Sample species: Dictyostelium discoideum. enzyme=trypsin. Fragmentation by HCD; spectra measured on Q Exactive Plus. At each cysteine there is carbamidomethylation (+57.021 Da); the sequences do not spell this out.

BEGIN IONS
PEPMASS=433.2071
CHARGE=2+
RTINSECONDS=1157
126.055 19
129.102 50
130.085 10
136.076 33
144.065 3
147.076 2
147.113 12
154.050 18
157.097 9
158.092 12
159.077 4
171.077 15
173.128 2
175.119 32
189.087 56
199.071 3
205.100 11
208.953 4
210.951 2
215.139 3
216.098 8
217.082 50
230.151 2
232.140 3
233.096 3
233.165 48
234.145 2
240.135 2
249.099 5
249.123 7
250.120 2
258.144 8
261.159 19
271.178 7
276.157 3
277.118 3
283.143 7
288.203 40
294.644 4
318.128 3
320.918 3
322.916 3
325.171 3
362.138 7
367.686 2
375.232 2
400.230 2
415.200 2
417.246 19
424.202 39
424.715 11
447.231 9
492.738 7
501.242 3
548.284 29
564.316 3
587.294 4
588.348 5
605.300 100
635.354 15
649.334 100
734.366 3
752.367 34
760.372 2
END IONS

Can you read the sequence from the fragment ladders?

The precursor at m/z 433.2071 with charge 2+ has a neutral mass of 864.400 Da.

y ions read from the C-terminal end; the starting point is water plus a proton (19.018):
y1 175.119: +156.101 = R
y2 288.203: +113.084 = L/I
y3 417.246: +129.043 = E
y4 548.284: +131.038 = M
y5 649.334: +101.050 = T
Last y -> MH+ (whole peptide): 216.07 = tentatively D + T, or E + S, order unknown

In the b series, reading runs from the N-terminus and begins at a proton (1.007):
b2 217.082: +216.075 = tentatively D + T, or E + S, order unknown
b3 318.128: +101.046 = T

From these steps alone: (216.075 Da)TMELR. Each L may be isoleucine.

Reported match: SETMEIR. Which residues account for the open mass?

Gap 216.075 -> SE (216.075)
Total: 864.401 Da calculated, 864.400 Da from the precursor.

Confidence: good, 95%
Ion assignments:
- 158.092: y1-NH3
- 175.119: y1
- 189.087: a2
- 199.071: b2-H2O
- 205.100: TM-CO internal
- 217.082: b2
- 233.096: TM internal
- 271.178: y2-NH3
- 288.203: y2
- 318.128: b3
- 325.171: y5 2+
- 362.138: ETM internal
- 417.246: y3
- 424.202: prec-H2O 2+
- 548.284: y4
- 649.334: y5
- 760.372: y6-H2O